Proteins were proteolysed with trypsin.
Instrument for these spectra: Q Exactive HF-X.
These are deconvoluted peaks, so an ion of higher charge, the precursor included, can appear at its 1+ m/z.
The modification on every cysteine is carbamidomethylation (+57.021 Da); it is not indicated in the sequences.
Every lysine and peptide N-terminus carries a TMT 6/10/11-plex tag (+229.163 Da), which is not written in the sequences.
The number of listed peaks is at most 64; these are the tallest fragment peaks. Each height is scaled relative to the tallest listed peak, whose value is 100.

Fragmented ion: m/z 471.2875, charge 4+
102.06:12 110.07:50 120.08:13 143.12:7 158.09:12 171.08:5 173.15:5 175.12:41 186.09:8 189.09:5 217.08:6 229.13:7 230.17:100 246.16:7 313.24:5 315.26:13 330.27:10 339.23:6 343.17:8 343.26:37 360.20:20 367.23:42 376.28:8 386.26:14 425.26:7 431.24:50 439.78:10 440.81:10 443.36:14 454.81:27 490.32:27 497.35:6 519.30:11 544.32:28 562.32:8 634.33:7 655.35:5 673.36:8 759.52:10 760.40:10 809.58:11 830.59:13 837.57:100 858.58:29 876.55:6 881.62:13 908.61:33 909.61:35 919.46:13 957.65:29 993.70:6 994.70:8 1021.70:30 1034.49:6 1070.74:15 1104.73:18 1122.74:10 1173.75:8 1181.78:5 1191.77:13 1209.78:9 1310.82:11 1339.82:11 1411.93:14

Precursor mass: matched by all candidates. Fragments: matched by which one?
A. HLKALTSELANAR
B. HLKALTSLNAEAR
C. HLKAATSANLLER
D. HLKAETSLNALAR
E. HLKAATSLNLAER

A fits best. Compare the matched b and y ions: 14 for A, 11 for B, 6 for C, 7 for D and 6 for E.

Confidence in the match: almost certain, 99%
What each peak is: y1 at 175.12 | y2 at 246.16 | y3 at 360.20 | y4 at 431.24 | y5 at 544.32 | y6 at 673.36 | y7 at 760.40 | b1 at 367.23 | b3 at 837.57 | b4 at 908.61 | b4²⁺ at 454.81 | b5 at 1021.70 | b6 at 1122.74 | b7 at 1209.78 | y1-NH3 at 158.09 | y2-NH3 at 229.13 | y3-NH3 at 343.17 | y6-H2O at 655.35 | b6-H2O at 1104.73 | b7-H2O at 1191.77 | a1 at 339.23 | a3 at 809.58 | a5 at 993.70 | a7 at 1181.78 | internal TS-H2O at 171.08 | internal AN at 186.09 | internal TS at 189.09 | internal SE at 217.08 | E immonium at 102.06 | H immonium at 110.07 | intact tag at 230.17 | b4 isotope at 909.61